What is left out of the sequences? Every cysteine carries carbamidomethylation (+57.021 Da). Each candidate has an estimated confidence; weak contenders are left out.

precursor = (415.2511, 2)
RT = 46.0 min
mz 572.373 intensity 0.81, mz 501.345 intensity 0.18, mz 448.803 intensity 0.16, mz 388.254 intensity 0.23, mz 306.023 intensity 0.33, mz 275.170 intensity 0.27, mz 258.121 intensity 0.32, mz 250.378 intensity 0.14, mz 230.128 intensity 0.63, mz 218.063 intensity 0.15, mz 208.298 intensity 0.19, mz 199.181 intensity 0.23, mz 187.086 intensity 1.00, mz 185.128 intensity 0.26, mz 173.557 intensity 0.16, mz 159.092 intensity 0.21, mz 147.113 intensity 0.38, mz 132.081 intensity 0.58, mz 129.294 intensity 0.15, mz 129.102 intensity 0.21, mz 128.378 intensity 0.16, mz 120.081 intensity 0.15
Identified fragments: 147.113 -> y1+ +K, 275.170 -> y2+ +Q, 388.254 -> y3+ +L, 501.345 -> y4+ +L, 572.373 -> y5+ +A, 258.121 -> b2+ +AW, 129.102 -> y1-H2O+, 230.128 -> a2+, 185.128 -> int AL, 159.092 -> imm W
Best hit: AWALLQK
Probability: 99%
Modified residues: none
Formula: C40H64N10O9
Theoretical neutral mass: 828.4858 Da
Precursor error: +2.3 ppm
Bond coverage: 5 of 6
From protein: Bifunctional coenzyme A synthase (COASY, Q13057)
Protein positions: 548-554
Species: Homo sapiens
Neutral mass: 828.488 Da
Order not shown by the fragments: A1-W2

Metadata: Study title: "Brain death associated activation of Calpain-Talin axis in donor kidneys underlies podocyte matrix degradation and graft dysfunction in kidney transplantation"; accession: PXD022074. organism=Homo sapiens. Sample conditions: run type: fraction series; material: kidney cortex biopsy, pooled; fraction: gel slice 11. Digestion was done with trypsin. MS used: Q Exactive HF.